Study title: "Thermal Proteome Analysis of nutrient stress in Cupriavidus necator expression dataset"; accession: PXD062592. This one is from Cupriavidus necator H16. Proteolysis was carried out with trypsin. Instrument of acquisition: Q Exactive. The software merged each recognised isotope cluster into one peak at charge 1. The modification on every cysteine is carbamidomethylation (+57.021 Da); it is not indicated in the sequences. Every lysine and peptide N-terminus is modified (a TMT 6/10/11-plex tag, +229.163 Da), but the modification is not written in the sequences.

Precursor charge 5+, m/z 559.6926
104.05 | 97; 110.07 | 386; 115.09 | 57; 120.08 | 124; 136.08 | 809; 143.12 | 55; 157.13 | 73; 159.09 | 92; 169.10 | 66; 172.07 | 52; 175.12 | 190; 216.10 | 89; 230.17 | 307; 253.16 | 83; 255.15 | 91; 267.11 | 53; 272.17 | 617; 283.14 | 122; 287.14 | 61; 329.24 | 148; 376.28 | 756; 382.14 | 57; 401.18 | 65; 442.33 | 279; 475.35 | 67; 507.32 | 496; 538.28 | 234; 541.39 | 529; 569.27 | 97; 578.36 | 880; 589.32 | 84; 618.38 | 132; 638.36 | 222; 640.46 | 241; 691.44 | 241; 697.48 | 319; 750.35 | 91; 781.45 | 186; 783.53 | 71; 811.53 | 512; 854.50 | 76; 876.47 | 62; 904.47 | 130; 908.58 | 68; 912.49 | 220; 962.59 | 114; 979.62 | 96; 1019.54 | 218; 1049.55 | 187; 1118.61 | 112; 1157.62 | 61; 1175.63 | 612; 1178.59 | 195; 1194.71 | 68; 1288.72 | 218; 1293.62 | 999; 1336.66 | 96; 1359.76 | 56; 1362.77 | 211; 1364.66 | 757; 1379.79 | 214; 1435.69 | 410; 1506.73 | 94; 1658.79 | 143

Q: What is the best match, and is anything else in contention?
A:
1. FIQYMHEDAAALGVIRPDHEPR - 99%

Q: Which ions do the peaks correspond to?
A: 1293.62 is b8; 136.08 is immonium Y; 1364.66 is b9; 272.17 is y2; 1175.63 is y10; 1435.69 is b10; 110.07 is immonium H; 230.17 is whole tag; 538.28 is y4; 912.49 is b5; 1288.72 is y11; 1019.54 is y8; 1178.59 is b7; 175.12 is y1; 1049.55 is b6; 781.45 is b4; 618.38 is b3; 120.08 is immonium F; 1118.61 is y9; 104.05 is immonium M; 1336.66 is a9; 1506.73 is b11; 750.35 is y6; 255.15 is y2-NH3; 1157.62 is y10-H2O; 382.14 is int HED; 1359.76 is y12; 267.11 is int HE

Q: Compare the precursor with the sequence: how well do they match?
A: With a calculated m/z of 559.6917, the error comes to +1.5 ppm.